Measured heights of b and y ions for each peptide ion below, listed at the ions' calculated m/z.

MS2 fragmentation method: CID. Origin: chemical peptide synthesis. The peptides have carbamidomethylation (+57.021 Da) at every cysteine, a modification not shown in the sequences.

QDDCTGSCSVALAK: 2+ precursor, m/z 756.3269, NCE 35
<pre>
218.150 / 7 y2+
244.093 / 4 b2+
331.234 / 19 y3+
359.120 / 12 b3+
402.271 / 36 y4+
418.221 / 1 y8++
446.731 / 1 y9++
497.255 / 1 y10++
501.340 / 11 y5+
519.150 / 6 b4+
577.271 / 7 y11++
588.372 / 22 y6+
620.198 / 8 b5+
634.784 / 4 y12++
677.220 / 4 b6+
692.298 / 8 y13++
748.402 / 44 y7+
764.252 / 2 b7+
835.434 / 32 y8+
892.456 / 100 y9+
924.282 / 3 b8+
993.503 / 53 y10+
1011.314 / 2 b9+
1110.383 / 6 b10+
1153.534 / 17 y11+
1181.420 / 7 b11+
1268.561 / 19 y12+
1294.504 / 11 b12+
1365.541 / 8 b13+
1383.588 / 3 y13+
</pre>

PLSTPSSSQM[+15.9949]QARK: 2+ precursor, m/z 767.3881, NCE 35
<pre>
298.176 / 3 b3+
303.214 / 3 y2+
374.251 / 5 y3+
399.224 / 12 b4+
476.237 / 2 y8++
496.277 / 2 b5+
502.310 / 4 y4+
519.753 / 1 y9++
568.280 / 33 y10++
583.309 / 1 b6+
618.804 / 14 y11++
649.345 / 6 y5+
662.320 / 58 y12++
670.341 / 2 b7+
694.335 / 19 b13++
718.862 / 15 y13++
757.373 / 1 b8+
777.404 / 2 y6+
864.436 / 9 y7+
885.431 / 2 b9+
951.468 / 7 y8+
1038.500 / 9 y9+
1135.552 / 100 y10+
1160.525 / 1 b11+
1231.562 / 2 b12+
1236.600 / 7 y11+
1323.632 / 10 y12+
1387.663 / 1 b13+
1436.716 / 1 y13+
</pre>

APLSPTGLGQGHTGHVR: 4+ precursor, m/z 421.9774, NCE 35
<pre>
137.597 / 1 y2++
169.097 / 13 b2+
175.119 / 2 y1+
190.443 / 1 y5+++
206.127 / 1 y3++
234.638 / 1 y4++
236.130 / 1 y6+++
255.137 / 1 y7+++
274.187 / 2 y2+
282.181 / 7 b3+
285.161 / 2 y5++
316.830 / 65 y9+++
353.691 / 4 y6++
373.532 / 63 y11+++
382.202 / 40 y7++
407.215 / 10 y12+++
411.246 / 20 y3+
439.565 / 81 y13+++
446.231 / 38 y8++
466.266 / 21 b5+
468.576 / 38 y14+++
471.241 / 2 b15+++
504.264 / 1 b16+++
531.284 / 34 y10++
538.622 / 15 y16+++
558.793 / 1 b12++
559.794 / 79 y11++
567.314 / 17 b6+
569.315 / 5 y5+
609.317 / 1 b13++
610.318 / 6 y12++
624.335 / 100 b7+
637.828 / 1 b14++
658.845 / 16 y13++
702.361 / 2 y14++
706.357 / 1 b15++
706.374 / 1 y6+
737.419 / 12 b8+
763.396 / 1 y7+
794.441 / 1 b9+
891.454 / 1 y8+
922.499 / 1 b10+
979.521 / 1 b11+
</pre>

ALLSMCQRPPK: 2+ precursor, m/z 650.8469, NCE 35
<pre>
185.128 / 1 b2+
244.166 / 6 y2+
298.213 / 4 b3+
313.193 / 1 y5++
341.218 / 30 y3+
385.245 / 10 b4+
393.208 / 4 y6++
458.728 / 9 y7++
480.741 / 3 b8++
497.319 / 22 y4+
502.244 / 43 y8++
516.285 / 3 b5+
529.268 / 3 b9++
558.786 / 100 y9++
577.794 / 3 b10++
625.378 / 21 y5+
676.316 / 1 b6+
785.409 / 49 y6+
804.374 / 2 b7+
916.449 / 26 y7+
960.475 / 53 b8+
1003.481 / 61 y8+
1057.528 / 2 b9+
1116.565 / 28 y9+
1154.581 / 1 b10+
1229.649 / 1 y10+
</pre>

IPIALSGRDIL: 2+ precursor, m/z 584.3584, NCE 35
<pre>
211.144 / 18 b2+
245.186 / 6 y2+
324.228 / 14 b3+
360.213 / 3 y3+
387.229 / 1 y7++
395.265 / 19 b4+
462.269 / 31 b9++
479.290 / 7 y9++
508.349 / 26 b5+
516.314 / 5 y4+
518.811 / 100 b10++
527.816 / 80 y10++
573.336 / 22 y5+
595.381 / 2 b6+
652.403 / 2 b7+
660.367 / 41 y6+
773.452 / 37 y7+
808.504 / 2 b8+
844.489 / 39 y8+
923.531 / 16 b9+
957.573 / 28 y9+
1036.615 / 14 b10+
1054.625 / 12 y10+
</pre>